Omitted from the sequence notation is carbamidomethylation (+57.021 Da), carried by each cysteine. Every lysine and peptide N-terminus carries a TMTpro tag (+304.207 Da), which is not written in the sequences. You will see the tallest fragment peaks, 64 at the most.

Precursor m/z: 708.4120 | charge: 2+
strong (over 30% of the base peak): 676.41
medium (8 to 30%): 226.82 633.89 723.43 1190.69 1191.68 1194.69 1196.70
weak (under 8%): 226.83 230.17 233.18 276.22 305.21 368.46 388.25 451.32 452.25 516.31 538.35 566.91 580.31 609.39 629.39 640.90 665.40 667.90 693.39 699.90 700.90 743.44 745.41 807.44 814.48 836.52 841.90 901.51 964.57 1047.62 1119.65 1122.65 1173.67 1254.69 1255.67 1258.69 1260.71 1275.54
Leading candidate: M(ox)QINASK
Confidence: almost certain
Molecular formula: C48[13C]14H108N12[15N]4O18S; Mass error: -0.3 ppm; Order not shown by the fragments: none
Ions assigned:
whole tag: 305.21
y1: 451.32
b1: 452.25
b2-CH4SO: 516.31
y2: 538.35
b2: 580.31
y3: 609.39
b3-CH4SO: 629.39
a3: 665.40
parent-CH4SO^2: 676.41
b3: 693.39
parent-NH3^2: 699.90
y4: 723.43
b4-CH4SO: 743.44
b4: 807.44
b5-CH4SO: 814.48
y5: 836.52
b6-CH4SO: 901.51
y6: 964.57

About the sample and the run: The digestion used trypsin. Acquisition instrument: Orbitrap Fusion Lumos.